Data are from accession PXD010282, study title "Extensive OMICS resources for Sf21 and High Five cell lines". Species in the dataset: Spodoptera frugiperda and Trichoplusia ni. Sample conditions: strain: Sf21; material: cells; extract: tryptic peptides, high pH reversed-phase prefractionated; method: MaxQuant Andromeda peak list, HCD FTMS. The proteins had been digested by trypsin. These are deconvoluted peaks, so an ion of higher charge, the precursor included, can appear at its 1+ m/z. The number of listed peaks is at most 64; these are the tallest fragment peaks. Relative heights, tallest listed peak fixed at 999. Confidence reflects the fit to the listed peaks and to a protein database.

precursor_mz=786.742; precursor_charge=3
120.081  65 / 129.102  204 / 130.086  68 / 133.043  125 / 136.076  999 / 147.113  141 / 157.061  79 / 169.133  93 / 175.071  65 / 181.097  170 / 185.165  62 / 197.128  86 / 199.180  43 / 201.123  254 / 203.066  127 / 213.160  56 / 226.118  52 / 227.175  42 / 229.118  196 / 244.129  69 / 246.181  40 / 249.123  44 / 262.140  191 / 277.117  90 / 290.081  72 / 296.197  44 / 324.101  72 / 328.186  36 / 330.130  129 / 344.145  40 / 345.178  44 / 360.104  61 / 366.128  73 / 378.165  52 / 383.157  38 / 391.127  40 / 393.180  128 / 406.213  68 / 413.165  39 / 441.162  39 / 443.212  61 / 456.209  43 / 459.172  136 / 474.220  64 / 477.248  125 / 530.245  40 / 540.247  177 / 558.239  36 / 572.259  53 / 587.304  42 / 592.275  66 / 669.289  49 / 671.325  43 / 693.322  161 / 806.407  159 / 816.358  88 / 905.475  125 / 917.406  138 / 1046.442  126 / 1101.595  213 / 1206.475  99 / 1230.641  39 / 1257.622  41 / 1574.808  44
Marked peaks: 147.113 y1 +K, 246.181 y2 +V, 406.213 y3 +C(cam), 477.248 y4 +A, 592.275 y5 +D, 693.322 y6 +T, 806.407 y7 +L, 905.475 y8 +V, 1101.595 y10 +PV, 1230.641 y11 +E, 1574.808 y14 +TDK, 229.118 b2 +VE, 344.145 b3 +D, 459.172 b4 +D, 558.239 b5 +V, 671.325 b6 +L, 1257.622 b11, 129.102 y1-H2O, 130.086 y1-NH3, 441.162 b4-H2O, 201.123 a2, 530.245 a5, 296.197 internal-PVV, 328.186 internal-DVL, 330.130 internal-DDV, 345.178 internal-TDK, 360.104 internal-EDD, 443.212 internal-DDVL, 474.220 internal-TDKE, 133.043 imm. C(cam)
Best hit: VEDDVLITDKEPVVLTDAC(cam)VK - high
Chemical formula: C102H172N24O37S; Share of listed intensity explained: 44%